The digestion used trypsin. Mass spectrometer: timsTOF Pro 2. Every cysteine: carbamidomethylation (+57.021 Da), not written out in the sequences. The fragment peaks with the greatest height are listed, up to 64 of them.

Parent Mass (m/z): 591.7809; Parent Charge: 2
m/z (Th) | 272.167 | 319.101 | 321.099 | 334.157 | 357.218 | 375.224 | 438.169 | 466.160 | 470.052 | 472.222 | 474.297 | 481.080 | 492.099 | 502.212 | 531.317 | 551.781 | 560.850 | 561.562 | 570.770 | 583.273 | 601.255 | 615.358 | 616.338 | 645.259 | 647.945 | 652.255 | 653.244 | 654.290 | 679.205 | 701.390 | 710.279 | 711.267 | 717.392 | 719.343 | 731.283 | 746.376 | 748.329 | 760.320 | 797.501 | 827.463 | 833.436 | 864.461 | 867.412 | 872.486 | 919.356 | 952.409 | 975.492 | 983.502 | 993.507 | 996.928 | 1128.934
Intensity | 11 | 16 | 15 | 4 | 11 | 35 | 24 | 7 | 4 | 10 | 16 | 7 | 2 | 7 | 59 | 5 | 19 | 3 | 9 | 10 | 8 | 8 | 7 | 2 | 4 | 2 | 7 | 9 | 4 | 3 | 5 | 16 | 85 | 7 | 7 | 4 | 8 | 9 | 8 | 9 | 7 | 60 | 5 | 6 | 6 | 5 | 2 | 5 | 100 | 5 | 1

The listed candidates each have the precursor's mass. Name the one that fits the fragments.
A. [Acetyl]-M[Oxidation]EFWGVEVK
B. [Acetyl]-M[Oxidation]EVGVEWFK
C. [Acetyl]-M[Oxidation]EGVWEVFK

Option: A; peptide: [Acetyl]-M[Oxidation]EFWGVEVK.

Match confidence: 99%
Fragment matches: b2 at 319.101, int. FW at 334.157, y3-H2O at 357.218, y3 at 375.224, a3 at 438.169, b3 at 466.160, int. WGVE at 472.222, y4 at 474.297, y5 at 531.317, parent-NH3(2+) at 583.273, b4 at 652.255, y6 at 717.392, y7 at 864.461, b7-H2O at 919.356, y8-H2O at 975.492, y8 at 993.507